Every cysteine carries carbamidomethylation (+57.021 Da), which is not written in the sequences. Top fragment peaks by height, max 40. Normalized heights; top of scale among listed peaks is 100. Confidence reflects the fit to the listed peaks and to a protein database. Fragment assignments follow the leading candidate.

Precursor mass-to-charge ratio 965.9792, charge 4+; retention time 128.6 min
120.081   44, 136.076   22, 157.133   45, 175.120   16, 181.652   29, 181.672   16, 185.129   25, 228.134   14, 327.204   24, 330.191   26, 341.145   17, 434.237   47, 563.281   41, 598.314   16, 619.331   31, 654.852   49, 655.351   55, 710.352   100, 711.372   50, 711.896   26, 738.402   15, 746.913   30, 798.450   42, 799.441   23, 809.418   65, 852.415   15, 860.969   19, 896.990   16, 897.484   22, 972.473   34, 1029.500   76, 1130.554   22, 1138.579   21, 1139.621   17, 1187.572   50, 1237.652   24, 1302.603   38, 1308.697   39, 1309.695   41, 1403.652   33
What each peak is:
175.120 y1 +R
434.237 y4 +GTT
563.281 y5 +E
710.352 y6 +F
809.418 y7 +V
972.473 y8 +Y
1029.500 y9 +G
1130.554 y10 +T
1187.572 y11 +G
1302.603 y12 +D
1403.652 y13 +T
185.129 b2 +AI
798.450 b8
1138.579 b12
1237.652 b13 +V
619.331 b13^2
1308.697 b14 +A
654.852 b14^2
746.913 b16^2 +LA
860.969 b18^2 +LD
738.402 b16-NH3^2
157.133 a2
341.145 internal PGAD
120.081 imm. F
136.076 imm. Y
655.351 b14^2 isotope
1309.695 b14 isotope
Possible peptides: {"AIESAGLRPGADVALALDAAATEFFTDGTGYVFEGTTR": "fairly high"}
Intensity explained: 78%; From protein: Enolase (eno, P9WNL1); Location: 224-261; Organism: Mycobacterium tuberculosis; Neutral mass: 3859.888 Da

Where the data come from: Source organism: Mycobacterium tuberculosis H37Rv. The digest was prepared with trypsin. MS used: Orbitrap Eclipse.